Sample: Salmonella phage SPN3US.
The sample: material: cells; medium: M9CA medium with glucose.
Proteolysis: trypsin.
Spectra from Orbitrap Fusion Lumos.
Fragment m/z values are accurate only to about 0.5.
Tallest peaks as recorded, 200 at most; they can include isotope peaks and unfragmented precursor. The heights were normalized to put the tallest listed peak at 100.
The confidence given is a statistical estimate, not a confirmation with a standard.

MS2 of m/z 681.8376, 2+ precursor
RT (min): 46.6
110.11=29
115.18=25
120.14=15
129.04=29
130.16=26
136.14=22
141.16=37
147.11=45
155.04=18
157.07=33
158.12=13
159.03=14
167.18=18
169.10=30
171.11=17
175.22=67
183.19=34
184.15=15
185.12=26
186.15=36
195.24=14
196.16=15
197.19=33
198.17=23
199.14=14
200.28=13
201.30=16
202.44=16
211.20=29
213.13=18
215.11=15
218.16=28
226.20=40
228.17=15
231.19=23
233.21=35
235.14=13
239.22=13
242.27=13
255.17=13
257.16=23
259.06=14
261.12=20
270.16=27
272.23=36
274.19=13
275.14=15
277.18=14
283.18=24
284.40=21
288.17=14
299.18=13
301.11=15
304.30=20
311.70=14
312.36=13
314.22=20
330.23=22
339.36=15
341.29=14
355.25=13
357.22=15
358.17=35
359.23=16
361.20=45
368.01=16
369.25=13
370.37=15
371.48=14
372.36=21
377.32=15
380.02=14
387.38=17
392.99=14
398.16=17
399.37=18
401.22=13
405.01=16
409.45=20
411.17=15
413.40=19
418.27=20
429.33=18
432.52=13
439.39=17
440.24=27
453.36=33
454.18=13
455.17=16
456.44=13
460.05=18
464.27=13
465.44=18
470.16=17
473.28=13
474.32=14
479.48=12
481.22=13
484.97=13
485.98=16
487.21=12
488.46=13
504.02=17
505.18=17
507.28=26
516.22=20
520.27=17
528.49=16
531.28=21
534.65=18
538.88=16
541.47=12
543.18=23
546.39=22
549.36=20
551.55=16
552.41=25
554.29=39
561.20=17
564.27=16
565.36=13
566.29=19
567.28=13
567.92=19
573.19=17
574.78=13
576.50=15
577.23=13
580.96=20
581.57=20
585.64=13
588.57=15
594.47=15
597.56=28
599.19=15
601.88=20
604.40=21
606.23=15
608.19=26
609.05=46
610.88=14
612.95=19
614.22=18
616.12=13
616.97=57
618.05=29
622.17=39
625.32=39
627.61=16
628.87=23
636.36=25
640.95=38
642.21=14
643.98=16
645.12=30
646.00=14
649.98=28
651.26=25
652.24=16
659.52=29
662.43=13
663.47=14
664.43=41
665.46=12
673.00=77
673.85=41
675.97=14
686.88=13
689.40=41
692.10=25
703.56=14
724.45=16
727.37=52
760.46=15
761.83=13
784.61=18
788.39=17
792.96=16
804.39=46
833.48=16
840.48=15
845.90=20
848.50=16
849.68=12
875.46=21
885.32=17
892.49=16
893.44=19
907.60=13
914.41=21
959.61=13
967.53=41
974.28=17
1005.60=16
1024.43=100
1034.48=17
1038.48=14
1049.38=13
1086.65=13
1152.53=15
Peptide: LPQGYDTQVGER
ID confidence: confident
Modified residues: none; Formula: C58H91N17O21; Theoretical neutral mass: 1361.6575 Da; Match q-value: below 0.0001; Precursor neutral mass: 1361.661 Da
Interpreted peaks:
- 175.22: y1
- 304.30: y2
- 361.20: y3
- 689.40: y6
- 804.39: y7
- 967.53: y8
- 1024.43: y9
- 1152.53: y10
- 625.32: y11 2+
- 211.20: b2
- 339.36: b3
- 157.07: y1-H2O
- 183.19: a2
- 673.00: prec-H2O 2+
- 136.14: imm. Y